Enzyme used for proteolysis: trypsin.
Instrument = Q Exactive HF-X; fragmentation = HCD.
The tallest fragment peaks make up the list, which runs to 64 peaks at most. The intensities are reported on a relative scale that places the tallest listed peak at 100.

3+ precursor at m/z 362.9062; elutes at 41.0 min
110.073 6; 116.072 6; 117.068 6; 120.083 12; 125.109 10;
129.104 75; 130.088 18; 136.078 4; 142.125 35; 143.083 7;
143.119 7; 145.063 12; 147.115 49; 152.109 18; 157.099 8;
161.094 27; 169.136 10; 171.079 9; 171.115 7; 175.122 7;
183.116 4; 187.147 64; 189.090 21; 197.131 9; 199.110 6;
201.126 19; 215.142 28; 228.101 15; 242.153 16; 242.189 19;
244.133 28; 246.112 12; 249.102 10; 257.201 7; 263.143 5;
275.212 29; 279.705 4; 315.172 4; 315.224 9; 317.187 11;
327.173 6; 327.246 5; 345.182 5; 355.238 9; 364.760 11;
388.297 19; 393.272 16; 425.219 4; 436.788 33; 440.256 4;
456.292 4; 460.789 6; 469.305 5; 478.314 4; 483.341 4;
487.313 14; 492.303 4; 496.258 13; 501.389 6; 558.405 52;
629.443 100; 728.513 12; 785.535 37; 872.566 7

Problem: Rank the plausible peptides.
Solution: LTSGVAGLLKK (99%)

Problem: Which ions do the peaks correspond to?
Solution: {"147.115": "y1+", "275.212": "y2+", "388.297": "y3+", "558.405": "y5+", "279.705": "y5++", "629.443": "y6+", "315.224": "y6++", "728.513": "y7+", "364.760": "y7++", "785.535": "y8+", "393.272": "y8++", "872.566": "y9+", "436.788": "y9++", "487.313": "y10++", "215.142": "b2+", "129.104": "y1-H2O+", "130.088": "y1-NH3+", "257.201": "y2-H2O+", "197.131": "b2-H2O+", "440.256": "b5-H2O+", "187.147": "a2+", "117.068": "internal SG-CO", "143.119": "internal VA-CO", "145.063": "internal SG", "157.099": "internal GV", "161.094": "internal TS-CO", "171.079": "internal TS-H2O", "171.115": "internal VA", "189.090": "internal TS", "228.101": "internal TSG-H2O", "242.153": "internal AGL", "242.189": "internal LK", "244.133": "internal SGV", "246.112": "internal TSG", "315.172": "internal SGVA", "345.182": "internal TSGV", "355.238": "internal AGLL"}

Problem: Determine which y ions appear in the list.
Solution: y1, y2, y3, y5, y6, y7, y8, y9 and y10.